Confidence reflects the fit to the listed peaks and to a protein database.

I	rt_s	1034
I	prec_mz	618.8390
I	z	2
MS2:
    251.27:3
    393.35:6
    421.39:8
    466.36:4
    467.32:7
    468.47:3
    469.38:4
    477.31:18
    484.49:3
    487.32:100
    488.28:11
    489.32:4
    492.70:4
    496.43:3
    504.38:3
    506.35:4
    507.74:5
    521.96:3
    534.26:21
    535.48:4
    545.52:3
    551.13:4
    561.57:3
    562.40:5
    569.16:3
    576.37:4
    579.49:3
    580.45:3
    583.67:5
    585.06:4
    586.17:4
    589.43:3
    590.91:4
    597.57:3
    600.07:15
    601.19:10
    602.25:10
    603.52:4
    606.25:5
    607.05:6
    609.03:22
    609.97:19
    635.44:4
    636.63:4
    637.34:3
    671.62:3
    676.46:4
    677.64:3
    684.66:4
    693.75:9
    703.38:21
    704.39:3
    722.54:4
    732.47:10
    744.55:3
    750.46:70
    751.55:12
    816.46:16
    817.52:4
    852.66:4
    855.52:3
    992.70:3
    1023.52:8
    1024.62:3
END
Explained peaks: y4 at 487.32, y6 at 703.38, y7 at 816.46, y8^2 at 477.31, b4 at 421.39, b6 at 635.44, b7 at 750.46, y4-18 at 469.38, b7-18 at 732.47, a4 at 393.35, a5 at 506.35, b5 or y9^2 at 534.26, y4 M+1 at 488.28, y6 M+1 at 704.39, b7 M+1 at 751.55, y7 M+1 at 817.52
Plausible peptides:
* LGLHLTDPSQR: 0.99
Molecular formula: C53H89N17O17 | Share of listed intensity explained: 56% | Bond coverage: 5 of 10 | Protein match: Catenin beta-1 (CTNNB1, P35222) | Protein positions: 366-376 | Protein's organism: Homo sapiens | Observed mass: 1235.663 Da | Peptide ends: one end was not made by the enzyme

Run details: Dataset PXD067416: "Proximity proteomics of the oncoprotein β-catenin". Source organism: Homo sapiens. The sample: strain: HEK293T; material: cells, streptavidin pull-down of biotinylated proteins; genotype: BioID-CTNNB1 fusion, transient; treatment: biotin; dose: 50 µM biotin; time: 18 h biotin labelling; medium: DMEM with 10% fetal bovine serum. The digest was prepared with trypsin. Fragmentation was carried out by CID, with LTQ Orbitrap Velos as the instrument. MS2 resolution: low (0.5 m/z tolerance).